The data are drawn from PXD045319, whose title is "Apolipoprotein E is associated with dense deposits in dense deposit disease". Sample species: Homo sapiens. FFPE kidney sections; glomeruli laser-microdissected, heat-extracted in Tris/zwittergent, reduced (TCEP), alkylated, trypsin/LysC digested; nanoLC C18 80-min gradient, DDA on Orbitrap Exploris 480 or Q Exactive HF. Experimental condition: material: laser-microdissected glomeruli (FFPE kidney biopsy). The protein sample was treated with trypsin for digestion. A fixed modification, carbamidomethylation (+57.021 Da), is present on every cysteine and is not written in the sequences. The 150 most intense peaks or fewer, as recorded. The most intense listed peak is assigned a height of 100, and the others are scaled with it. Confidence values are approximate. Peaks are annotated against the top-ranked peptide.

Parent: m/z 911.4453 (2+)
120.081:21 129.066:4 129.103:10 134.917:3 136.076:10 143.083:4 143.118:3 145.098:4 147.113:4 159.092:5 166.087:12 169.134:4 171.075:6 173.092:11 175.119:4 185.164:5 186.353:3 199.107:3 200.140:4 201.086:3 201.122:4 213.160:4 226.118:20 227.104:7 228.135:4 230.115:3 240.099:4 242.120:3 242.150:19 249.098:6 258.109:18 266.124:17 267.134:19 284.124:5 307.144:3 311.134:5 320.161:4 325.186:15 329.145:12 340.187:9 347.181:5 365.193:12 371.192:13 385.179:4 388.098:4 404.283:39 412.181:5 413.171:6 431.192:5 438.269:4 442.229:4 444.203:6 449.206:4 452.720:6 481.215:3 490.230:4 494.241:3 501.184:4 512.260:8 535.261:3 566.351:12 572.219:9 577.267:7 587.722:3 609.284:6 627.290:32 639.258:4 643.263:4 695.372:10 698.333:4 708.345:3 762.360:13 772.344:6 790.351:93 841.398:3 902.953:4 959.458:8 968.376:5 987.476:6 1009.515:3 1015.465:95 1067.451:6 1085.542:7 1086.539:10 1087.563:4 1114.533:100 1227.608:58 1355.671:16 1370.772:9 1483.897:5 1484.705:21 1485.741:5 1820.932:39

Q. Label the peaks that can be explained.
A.
ion	m/z
imm(F)	120.081
imm(Y)	136.076
internal-AT-CO	145.098
y1	166.087
internal-AT	173.092
internal-VL-CO	185.164
internal-QV-CO	200.140
internal-EA	201.086
internal-VL	213.160
internal-PQ	226.118
internal-QV	228.135
internal-QE-CO	230.115
internal-QE-H2O	240.099
internal-LQ	242.150
b2-NH3	249.098
internal-QE	258.109
b2	266.124
y2	267.134
internal-QEA-H2O	311.134
y3-H2O	320.161
internal-PQV	325.186
internal-QEA	329.145
b3-H2O	347.181
b3	365.193
internal-LQE	371.192
internal-PQVL	438.269
internal-LQEA	442.229
b7^2+	444.203
y4-H2O	449.206
internal-QVFD	490.230
b4	512.260
y5-H2O	577.267
b5-H2O	609.284
b5	627.290
internal-PQVLQE	695.372
y6	708.345
a6	762.360
b6-H2O	772.344
b6	790.351
b8	1015.465
a9	1086.539
b9	1114.533
b10	1227.608
b11	1355.671
b12	1484.705

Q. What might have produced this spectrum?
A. HQVFDYPQVLQEATF
Probability: 99%
Alternatives: none close